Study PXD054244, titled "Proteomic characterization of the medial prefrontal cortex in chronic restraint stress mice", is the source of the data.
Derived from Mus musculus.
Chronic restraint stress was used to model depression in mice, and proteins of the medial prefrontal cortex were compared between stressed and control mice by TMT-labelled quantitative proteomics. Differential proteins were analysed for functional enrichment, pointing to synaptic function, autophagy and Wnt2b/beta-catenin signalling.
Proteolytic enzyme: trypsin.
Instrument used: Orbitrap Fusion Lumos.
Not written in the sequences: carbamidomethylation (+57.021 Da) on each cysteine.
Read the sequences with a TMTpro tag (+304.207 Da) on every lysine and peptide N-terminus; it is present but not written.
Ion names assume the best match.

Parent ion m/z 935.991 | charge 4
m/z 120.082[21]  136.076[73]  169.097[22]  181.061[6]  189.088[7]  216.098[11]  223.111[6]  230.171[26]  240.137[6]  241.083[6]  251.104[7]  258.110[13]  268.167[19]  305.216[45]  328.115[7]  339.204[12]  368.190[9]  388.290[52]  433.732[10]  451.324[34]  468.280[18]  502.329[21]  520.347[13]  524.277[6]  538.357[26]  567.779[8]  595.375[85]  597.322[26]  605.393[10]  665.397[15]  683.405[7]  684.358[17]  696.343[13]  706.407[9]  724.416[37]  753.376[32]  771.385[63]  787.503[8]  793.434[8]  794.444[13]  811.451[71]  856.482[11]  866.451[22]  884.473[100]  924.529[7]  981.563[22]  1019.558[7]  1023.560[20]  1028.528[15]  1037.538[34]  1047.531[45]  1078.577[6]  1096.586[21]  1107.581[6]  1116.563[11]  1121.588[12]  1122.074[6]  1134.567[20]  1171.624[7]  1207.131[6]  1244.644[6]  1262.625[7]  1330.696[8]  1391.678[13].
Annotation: 451.324 [y1 +K], 538.357 [y2 +S], 595.375 [y3 +G], 724.416 [y4 +E], 811.451 [y5 +S], 924.529 [y6 +L], 981.563 [y7 +G], 468.280 [b1 +Y], 597.322 [b2 +E], 684.358 [b3 +S], 771.385 [b4 +S], 884.473 [b5 +L], 1047.531 [b6 +Y], 1134.567 [b7 +S], 1262.625 [b8 +Q], 1391.678 [b9 +E], 1037.538 [b12++ +YSK], 1121.588 [b14++ +PA], 520.347 [y2-H2O], 706.407 [y4-H2O], 793.434 [y5-H2O], 1078.577 [y8-NH3], 753.376 [b4-H2O], 866.451 [b5-H2O], 1116.563 [b7-H2O], 1028.528 [b12-H2O++], 856.482 [a5], 169.097 [internal PA], 216.098 [internal SQ], 223.111 [internal YS-CO], 251.104 [internal YS], 258.110 [internal QE], 268.167 [internal PAV], 339.204 [internal PAVA], 665.397 [internal YSK-H2O], 683.405 [internal YSK], 120.082 [immonium F], 136.076 [immonium Y], 305.216 [intact tag]
Match: YESSLYSQEYSKPAVASFNGLSEGSK, 90%
PTMs: only the fixed ones | Chemical formula: C149[13C]21H261N33[15N]6O54 | Calculated monoisotopic mass: 3739.9403 Da | Share of listed intensity explained: 77% | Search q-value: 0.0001 | Protein: Microtubule-associated protein 1B (Map1b, P14873) | Measured neutral mass: 3739.935 Da